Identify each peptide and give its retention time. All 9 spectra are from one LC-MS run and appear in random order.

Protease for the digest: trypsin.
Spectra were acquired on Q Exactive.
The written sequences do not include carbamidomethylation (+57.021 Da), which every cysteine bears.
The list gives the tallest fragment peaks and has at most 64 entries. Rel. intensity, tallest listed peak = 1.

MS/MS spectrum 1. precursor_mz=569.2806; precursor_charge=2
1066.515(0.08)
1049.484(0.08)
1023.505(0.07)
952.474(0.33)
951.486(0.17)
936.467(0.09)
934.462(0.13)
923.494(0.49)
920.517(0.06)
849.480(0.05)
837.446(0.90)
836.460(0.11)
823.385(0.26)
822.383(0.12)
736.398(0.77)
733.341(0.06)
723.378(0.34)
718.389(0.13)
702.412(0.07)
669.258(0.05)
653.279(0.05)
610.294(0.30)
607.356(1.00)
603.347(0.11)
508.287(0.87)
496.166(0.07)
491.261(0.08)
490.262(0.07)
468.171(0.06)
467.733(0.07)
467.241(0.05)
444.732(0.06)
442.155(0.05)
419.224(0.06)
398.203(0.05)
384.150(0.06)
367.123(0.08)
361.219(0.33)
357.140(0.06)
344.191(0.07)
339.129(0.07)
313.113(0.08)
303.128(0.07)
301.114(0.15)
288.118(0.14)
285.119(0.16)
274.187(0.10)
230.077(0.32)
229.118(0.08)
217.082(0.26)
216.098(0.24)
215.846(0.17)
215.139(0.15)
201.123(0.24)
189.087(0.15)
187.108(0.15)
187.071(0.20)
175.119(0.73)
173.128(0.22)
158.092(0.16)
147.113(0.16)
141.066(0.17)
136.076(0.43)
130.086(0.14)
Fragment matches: [(175.119, "y1 +R"), (274.187, "y2 +V"), (361.219, "y3 +S"), (508.287, "y4 +F"), (607.356, "y5 +V"), (736.398, "y6 +E"), (837.446, "y7 +T"), (419.224, "y7++"), (951.486, "y8 +N"), (1066.515, "y9 +N[Deamidated]"), (187.071, "b2 +AN[Deamidated]"), (301.114, "b3 +N"), (158.092, "y1-NH3"), (344.191, "y3-NH3"), (491.261, "y4-NH3"), (718.389, "y6-H2O"), (934.462, "y8-NH3"), (467.241, "y8-H2O++"), (467.733, "y8-NH3++"), (1049.484, "y9-NH3"), (384.150, "b4-H2O"), (187.108, "SV internal"), (201.123, "EV-CO internal"), (216.098, "NT internal"), (229.118, "EV internal"), (230.077, "N[Deamidated]N internal")]
Candidate: AN[Deamidated]NTEVFSVR (confidence 0.98)
Eluted at 45.0 min

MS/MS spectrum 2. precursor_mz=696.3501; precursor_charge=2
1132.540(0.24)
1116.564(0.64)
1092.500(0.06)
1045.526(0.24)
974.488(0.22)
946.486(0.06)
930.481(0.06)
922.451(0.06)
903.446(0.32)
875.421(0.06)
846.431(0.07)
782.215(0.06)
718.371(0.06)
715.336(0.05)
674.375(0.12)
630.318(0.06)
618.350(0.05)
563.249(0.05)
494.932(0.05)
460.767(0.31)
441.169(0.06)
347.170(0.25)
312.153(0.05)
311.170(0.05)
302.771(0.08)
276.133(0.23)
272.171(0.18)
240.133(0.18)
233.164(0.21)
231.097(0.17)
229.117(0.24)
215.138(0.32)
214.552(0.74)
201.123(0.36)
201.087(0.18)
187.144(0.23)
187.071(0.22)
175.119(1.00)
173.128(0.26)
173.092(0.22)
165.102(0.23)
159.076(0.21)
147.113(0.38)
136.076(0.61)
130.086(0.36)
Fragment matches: [(175.119, "y1 +R"), (718.371, "y6"), (846.431, "y7 +Q"), (903.446, "y8 +G"), (974.488, "y9 +A"), (1045.526, "y10 +A"), (1116.564, "y11 +A"), (276.133, "b2 +FQ"), (347.170, "b3 +A")]
Candidate: FQAAAGQLEQ[Deamidated]TAR (confidence 0.85)
Eluted at 40.3 min

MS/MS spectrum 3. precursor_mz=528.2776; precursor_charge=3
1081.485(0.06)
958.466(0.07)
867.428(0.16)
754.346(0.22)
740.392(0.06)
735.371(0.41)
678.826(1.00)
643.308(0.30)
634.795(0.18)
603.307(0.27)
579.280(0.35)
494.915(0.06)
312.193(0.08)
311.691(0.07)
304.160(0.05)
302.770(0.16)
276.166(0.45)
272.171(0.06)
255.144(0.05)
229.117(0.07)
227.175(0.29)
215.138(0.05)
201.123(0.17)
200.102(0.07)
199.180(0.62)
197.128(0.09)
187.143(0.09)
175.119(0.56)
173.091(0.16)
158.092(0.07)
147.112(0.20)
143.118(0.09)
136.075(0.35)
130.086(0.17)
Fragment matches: [(175.119, "y1 +R"), (276.166, "y2 +T"), (603.307, "y5 +TPE"), (579.280, "y10++"), (643.308, "y11++ +Q"), (678.826, "y12++ +A"), (735.371, "y13++ +L"), (227.175, "b2 +IL"), (158.092, "y1-NH3"), (634.795, "y11-NH3++"), (199.180, "a2"), (200.102, "AQ internal")]
Candidate: ILAQQ[Deamidated]GRPDTPETR (confidence 0.90)
Eluted at 29.9 min

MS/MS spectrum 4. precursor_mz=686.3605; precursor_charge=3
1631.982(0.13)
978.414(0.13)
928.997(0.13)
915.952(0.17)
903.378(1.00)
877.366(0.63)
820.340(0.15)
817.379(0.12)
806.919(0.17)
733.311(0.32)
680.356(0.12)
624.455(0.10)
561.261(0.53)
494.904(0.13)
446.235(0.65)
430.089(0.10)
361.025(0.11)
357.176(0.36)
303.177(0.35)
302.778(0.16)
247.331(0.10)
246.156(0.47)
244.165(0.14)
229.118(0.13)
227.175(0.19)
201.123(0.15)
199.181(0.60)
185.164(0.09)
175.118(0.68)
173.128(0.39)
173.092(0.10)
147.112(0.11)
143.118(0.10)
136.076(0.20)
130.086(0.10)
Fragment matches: [(175.118, "y1 +R"), (246.156, "y2 +A"), (446.235, "y4 +AE"), (561.261, "y5 +N[Deamidated]"), (733.311, "y7 +GN[Deamidated]"), (820.340, "y8 +S"), (877.366, "y9 +G"), (978.414, "y10 +T"), (915.952, "y17++"), (227.175, "b2 +II"), (624.455, "b5 +LRK"), (199.181, "a2"), (680.356, "precursor-H2O+++")]
Candidate: IILRKPEQTTGSGN[Deamidated]N[Deamidated]AEAR (confidence 0.99)
Eluted at 30.1 min

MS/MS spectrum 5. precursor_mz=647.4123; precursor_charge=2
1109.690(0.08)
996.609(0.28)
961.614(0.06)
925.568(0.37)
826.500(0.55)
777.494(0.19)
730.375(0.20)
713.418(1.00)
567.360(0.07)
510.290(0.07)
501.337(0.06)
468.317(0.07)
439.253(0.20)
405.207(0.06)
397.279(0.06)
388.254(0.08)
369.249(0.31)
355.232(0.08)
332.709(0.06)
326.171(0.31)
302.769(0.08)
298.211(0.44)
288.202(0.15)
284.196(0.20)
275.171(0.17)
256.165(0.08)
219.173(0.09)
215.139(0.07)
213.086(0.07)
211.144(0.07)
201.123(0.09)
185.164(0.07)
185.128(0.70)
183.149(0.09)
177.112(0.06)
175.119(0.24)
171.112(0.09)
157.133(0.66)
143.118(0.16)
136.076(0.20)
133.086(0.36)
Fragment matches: [(275.171, "y3 +AGK"), (388.254, "y4 +I"), (501.337, "y5 +L"), (713.418, "y7 +PN[Deamidated]"), (826.500, "y8 +L"), (925.568, "y9 +V"), (996.609, "y10 +A"), (1109.690, "y11 +L"), (185.128, "b2 +AI"), (298.211, "b3 +L"), (369.249, "b4 +A"), (468.317, "b5 +V"), (157.133, "a2"), (143.118, "AV-CO internal"), (171.112, "AV internal"), (183.149, "LP-CO internal"), (211.144, "LP internal"), (213.086, "PN[Deamidated] internal"), (284.196, "LAV internal"), (326.171, "LPN[Deamidated] internal"), (355.232, "LIAG internal"), (397.279, "ILAV internal"), (439.253, "LPN[Deamidated]L internal"), (510.290, "PN[Deamidated]LIA internal")]
Candidate: AILAVLPN[Deamidated]LIAGK (confidence 0.98)
Eluted at 94.0 min

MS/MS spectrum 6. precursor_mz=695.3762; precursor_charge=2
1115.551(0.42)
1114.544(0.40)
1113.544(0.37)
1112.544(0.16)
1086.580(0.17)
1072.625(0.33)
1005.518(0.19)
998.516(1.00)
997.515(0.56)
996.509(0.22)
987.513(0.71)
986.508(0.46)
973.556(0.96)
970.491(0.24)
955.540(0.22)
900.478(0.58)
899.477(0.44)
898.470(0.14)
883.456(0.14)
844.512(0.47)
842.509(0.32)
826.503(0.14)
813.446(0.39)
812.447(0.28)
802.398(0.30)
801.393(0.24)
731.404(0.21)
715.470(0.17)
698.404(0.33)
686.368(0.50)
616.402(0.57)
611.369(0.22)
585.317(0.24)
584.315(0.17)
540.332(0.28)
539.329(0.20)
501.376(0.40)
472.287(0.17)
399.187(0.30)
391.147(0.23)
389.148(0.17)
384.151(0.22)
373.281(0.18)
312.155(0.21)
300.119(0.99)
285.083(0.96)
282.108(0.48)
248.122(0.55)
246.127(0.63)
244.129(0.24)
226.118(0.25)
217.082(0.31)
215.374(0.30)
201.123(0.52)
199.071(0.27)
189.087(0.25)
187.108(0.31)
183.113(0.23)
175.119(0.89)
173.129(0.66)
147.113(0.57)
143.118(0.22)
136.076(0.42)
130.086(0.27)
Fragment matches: [(147.113, "y1 +K"), (373.281, "y3 +IL"), (501.376, "y4 +K"), (616.402, "y5 +N[Deamidated]"), (715.470, "y6 +V"), (844.512, "y7 +E"), (973.556, "y8 +E"), (1072.625, "y9 +V"), (217.082, "b2 +DT"), (130.086, "y1-NH3"), (826.503, "y7-H2O"), (955.540, "y8-H2O"), (199.071, "b2-H2O"), (300.119, "b3-H2O"), (399.187, "b4-H2O"), (1112.544, "b10-H2O"), (189.087, "a2"), (686.368, "precursor-H2O++")]
Candidate: DTTVEEVN[Deamidated]KILK (confidence 0.99)
Eluted at 41.7 min

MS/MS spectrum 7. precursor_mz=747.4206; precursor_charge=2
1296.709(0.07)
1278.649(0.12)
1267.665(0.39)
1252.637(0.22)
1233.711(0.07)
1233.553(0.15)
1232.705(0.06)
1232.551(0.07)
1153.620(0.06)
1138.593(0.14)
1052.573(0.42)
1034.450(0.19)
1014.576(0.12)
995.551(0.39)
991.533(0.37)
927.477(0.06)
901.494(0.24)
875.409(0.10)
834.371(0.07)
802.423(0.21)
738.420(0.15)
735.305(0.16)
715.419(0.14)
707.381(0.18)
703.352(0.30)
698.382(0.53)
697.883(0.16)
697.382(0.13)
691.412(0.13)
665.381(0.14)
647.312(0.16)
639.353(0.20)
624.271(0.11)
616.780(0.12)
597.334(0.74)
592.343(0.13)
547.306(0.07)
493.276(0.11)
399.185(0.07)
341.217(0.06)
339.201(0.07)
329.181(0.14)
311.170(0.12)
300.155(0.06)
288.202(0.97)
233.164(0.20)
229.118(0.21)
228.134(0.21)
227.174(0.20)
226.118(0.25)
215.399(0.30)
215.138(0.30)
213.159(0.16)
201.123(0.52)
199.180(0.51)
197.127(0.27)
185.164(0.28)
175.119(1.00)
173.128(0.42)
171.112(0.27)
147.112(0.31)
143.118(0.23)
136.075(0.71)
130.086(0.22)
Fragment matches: [(175.119, "y1 +R"), (288.202, "y2 +L"), (597.334, "y5 +PPN[Deamidated]"), (698.382, "y6 +T"), (995.551, "y9 +PTV"), (1052.573, "y10 +G"), (1153.620, "y11 +T"), (1267.665, "y13 +GG"), (227.174, "b2 +LI"), (341.217, "b4 +GG"), (697.382, "b8"), (199.180, "a2"), (738.420, "precursor-H2O++"), (228.134, "IGG internal"), (329.181, "IGGT internal")]
Candidate: LIGGTGPTVTPPN[Deamidated]LR (confidence 0.99)
Eluted at 58.6 min

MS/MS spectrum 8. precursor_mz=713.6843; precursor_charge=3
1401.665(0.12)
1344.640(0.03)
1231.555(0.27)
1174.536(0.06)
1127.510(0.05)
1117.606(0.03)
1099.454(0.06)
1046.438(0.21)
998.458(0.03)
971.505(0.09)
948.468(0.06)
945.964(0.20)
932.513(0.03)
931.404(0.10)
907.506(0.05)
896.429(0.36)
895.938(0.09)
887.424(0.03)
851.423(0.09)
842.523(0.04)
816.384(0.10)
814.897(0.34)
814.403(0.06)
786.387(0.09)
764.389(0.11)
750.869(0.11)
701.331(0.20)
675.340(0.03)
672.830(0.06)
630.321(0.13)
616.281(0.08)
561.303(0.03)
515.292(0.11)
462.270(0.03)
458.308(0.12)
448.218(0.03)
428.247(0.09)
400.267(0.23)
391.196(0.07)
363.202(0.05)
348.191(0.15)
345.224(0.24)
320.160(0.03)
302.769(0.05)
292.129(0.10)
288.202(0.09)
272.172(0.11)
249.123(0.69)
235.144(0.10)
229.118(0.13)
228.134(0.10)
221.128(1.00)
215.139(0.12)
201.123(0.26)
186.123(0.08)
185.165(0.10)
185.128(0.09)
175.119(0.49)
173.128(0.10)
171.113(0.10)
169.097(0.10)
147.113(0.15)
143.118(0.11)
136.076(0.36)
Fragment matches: [(175.119, "y1 +R"), (272.172, "y2 +P"), (400.267, "y3 +K"), (515.292, "y4 +D"), (630.321, "y5 +D"), (816.384, "y7 +AN[Deamidated]"), (931.404, "y8 +D"), (1046.438, "y9 +N[Deamidated]"), (1174.536, "y10 +K"), (1231.555, "y11 +G"), (616.281, "y11++"), (1344.640, "y12 +I"), (672.830, "y12++"), (1401.665, "y13 +G"), (701.331, "y13++"), (750.869, "y14++ +V"), (786.387, "y15++ +A"), (814.897, "y16++ +G"), (896.429, "y17++ +Y"), (945.964, "y18++ +V"), (249.123, "b2 +TF"), (348.191, "b3 +V"), (887.424, "y17-H2O++"), (221.128, "a2"), (143.118, "AV-CO internal"), (171.113, "AV internal"), (186.123, "GK internal"), (228.134, "GAV internal"), (292.129, "YGA internal"), (320.160, "VYG internal"), (391.196, "VYGA internal"), (136.076, "imm(Y)")]
Candidate: TFVYGAVGIGKN[Deamidated]DAN[Deamidated]DDKPR (confidence 0.99)
Eluted at 47.9 min

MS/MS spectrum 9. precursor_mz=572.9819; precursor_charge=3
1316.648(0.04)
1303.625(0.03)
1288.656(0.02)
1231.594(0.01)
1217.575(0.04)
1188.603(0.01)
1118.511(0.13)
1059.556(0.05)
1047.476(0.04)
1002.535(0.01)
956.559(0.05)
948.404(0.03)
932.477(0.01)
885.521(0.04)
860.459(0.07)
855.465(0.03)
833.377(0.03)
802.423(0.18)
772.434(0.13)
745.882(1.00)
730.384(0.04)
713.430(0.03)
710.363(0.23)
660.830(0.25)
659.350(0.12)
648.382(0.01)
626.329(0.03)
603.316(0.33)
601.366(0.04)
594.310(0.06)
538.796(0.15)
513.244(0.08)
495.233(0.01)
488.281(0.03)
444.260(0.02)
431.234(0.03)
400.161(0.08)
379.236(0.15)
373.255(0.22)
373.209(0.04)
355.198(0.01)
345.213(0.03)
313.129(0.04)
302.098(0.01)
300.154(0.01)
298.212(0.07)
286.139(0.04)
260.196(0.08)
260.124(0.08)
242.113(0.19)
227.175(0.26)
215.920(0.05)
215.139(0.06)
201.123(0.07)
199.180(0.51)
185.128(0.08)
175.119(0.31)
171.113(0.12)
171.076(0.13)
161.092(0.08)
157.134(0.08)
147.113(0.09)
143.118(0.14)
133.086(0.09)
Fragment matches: [(175.119, "y1 +R"), (373.255, "y3 +VV"), (488.281, "y4 +D"), (601.366, "y5 +L"), (379.236, "y6++ +R"), (538.796, "y9++ +GFD"), (603.316, "y10++ +Q[Deamidated]"), (660.830, "y11++ +D"), (710.363, "y12++ +V"), (745.882, "y13++ +A"), (802.423, "y14++ +L"), (227.175, "b2 +LL"), (298.212, "b3 +A"), (855.465, "y7-NH3"), (1002.535, "y8-NH3"), (1059.556, "y9-NH3"), (1188.603, "y10-NH3"), (594.310, "y10-H2O++"), (1303.625, "y11-NH3"), (199.180, "a2"), (143.118, "AV-CO internal"), (157.134, "LA-CO internal"), (171.113, "AV internal"), (185.128, "LA internal"), (286.139, "AVD internal"), (302.098, "DQ[Deamidated]G internal")]
Candidate: LLAVDQ[Deamidated]GFDRLDVVR (confidence 0.99)
Eluted at 71.3 min